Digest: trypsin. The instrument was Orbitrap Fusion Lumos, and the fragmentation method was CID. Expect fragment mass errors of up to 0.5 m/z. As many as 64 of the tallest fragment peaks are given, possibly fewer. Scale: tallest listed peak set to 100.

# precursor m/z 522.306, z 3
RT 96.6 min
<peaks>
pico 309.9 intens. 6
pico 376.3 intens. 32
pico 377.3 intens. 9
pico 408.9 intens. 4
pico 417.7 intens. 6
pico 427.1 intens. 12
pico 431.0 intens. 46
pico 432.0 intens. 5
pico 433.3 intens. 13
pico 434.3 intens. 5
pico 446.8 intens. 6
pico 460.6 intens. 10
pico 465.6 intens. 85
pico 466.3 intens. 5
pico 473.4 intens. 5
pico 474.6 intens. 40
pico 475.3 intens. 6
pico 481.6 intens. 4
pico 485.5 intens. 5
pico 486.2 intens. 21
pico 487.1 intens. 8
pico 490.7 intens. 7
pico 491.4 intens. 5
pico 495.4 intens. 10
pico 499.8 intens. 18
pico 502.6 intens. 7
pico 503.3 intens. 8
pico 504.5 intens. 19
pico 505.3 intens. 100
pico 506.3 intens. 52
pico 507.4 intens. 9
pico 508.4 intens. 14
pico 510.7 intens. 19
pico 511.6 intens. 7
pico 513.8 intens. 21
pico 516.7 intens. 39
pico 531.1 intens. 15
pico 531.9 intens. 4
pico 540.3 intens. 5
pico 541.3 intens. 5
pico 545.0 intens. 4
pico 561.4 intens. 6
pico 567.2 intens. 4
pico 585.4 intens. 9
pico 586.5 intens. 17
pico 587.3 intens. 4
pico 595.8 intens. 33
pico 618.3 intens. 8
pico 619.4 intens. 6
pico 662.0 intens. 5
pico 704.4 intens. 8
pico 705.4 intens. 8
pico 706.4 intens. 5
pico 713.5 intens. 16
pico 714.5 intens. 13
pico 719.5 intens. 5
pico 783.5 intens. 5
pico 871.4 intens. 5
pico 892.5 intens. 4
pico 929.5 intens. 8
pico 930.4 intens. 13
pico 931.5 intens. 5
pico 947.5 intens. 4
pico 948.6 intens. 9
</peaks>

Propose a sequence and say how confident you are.
(+229.16)-ELLQM(+15.99)SLEK(+229.16) (secure, 99%)

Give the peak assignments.
376.3 y_1, 377.3 y_1 13C, 427.1 y_5^2+, 431.0 b_5^2+, 465.6 b_6-H2O^2+, 474.6 b_6^2+, 505.3 y_2, 516.7 precursor-H2O^3+, 531.1 b_7^2+, 585.4 b_3, 586.5 b_8-H2O^2+, 595.8 b_8^2+, 618.3 y_3, 705.4 y_4, 713.5 b_4, 947.5 b_6

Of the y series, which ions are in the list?
y1, y2, y3, y4 and y5.

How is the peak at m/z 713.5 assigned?
Peak m/z 713.5 -> b_4: the first 4 residues (ELLQ), charge 1+.